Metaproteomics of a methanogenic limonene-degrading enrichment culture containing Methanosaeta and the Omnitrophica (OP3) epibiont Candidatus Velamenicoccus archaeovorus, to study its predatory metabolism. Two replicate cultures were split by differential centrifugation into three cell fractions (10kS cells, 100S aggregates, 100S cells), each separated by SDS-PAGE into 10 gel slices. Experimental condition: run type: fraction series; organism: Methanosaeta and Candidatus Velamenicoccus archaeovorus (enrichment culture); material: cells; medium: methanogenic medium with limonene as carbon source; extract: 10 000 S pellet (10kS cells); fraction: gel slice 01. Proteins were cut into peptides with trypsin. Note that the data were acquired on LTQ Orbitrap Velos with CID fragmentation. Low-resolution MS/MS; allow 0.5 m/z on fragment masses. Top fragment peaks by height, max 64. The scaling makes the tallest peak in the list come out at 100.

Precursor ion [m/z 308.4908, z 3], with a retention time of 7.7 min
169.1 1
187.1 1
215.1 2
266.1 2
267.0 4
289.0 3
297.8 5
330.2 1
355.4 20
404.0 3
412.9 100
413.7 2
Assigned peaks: y4²⁺ at 297.8 | y5²⁺ +D at 355.4 | y6²⁺ +D at 412.9 | b2 +VD at 215.1
Best match: VDDQYRK
Confidence in the match: 98%
Elemental formula: C39H62N12O14 | Calculated mass: 922.4508 Da | Explained intensity: 88% | Bonds covered: 3 of 6 | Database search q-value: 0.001 | Residues the ladder does not order: Q4-K7